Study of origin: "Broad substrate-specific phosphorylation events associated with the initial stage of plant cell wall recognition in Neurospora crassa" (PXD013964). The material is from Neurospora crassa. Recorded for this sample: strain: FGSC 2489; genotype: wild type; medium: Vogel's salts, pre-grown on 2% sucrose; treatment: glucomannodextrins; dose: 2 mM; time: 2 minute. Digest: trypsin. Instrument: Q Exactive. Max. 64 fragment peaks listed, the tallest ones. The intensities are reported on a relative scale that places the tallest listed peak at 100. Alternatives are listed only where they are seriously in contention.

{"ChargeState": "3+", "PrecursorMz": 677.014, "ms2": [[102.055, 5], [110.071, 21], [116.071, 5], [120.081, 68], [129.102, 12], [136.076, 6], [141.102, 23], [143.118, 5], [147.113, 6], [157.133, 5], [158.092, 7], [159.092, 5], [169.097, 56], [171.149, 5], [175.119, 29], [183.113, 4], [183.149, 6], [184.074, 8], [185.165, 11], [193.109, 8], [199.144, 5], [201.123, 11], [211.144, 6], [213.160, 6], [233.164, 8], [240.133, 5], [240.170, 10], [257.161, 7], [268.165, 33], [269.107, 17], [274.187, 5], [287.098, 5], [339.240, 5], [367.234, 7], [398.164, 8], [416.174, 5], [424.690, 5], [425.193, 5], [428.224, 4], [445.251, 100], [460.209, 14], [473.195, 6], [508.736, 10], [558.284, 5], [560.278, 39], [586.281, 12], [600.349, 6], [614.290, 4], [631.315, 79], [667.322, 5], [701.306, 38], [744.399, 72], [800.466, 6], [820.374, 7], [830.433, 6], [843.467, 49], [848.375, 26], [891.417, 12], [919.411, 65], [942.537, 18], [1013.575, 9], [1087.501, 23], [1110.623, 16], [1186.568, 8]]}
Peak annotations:
m/z 110.071: immonium H
m/z 120.081: immonium F
m/z 141.102: int AP-CO
m/z 158.092: y1-NH3+
m/z 169.097: int AP
m/z 171.149: int VV-CO
m/z 175.119: y1+
m/z 185.165: int VL-CO
m/z 199.144: int VV
m/z 213.160: int VL
m/z 240.133: int APA
m/z 257.161: y2-NH3+
m/z 268.165: int PAV
m/z 269.107: b2+
m/z 274.187: y2+
m/z 287.098: int DGN
m/z 367.234: int PAVV
m/z 398.164: b3-H2O+
m/z 416.174: b3+
m/z 424.690: b7++
m/z 425.193: b7++ isotope
m/z 428.224: y4-NH3+
m/z 445.251: y4+
m/z 460.209: b8++
m/z 473.195: b4+
m/z 508.736: b9++
m/z 558.284: a5+
m/z 560.278: y5+
m/z 586.281: b5+
m/z 614.290: y6-NH3+
m/z 631.315: y6+
m/z 701.306: b6+
m/z 744.399: y7+
m/z 820.374: a7+
m/z 843.467: y8+
m/z 848.375: b7+
m/z 891.417: a8+
m/z 919.411: b8+
m/z 942.537: y9+
m/z 1013.575: y10+
m/z 1087.501: b10+
m/z 1110.623: y11+
m/z 1186.568: b11+
Proposed peptides:
  HMFGIDFAPAVVLADGNVR: 99%
Matched intensity: 87%
Taxon: Neurospora crassa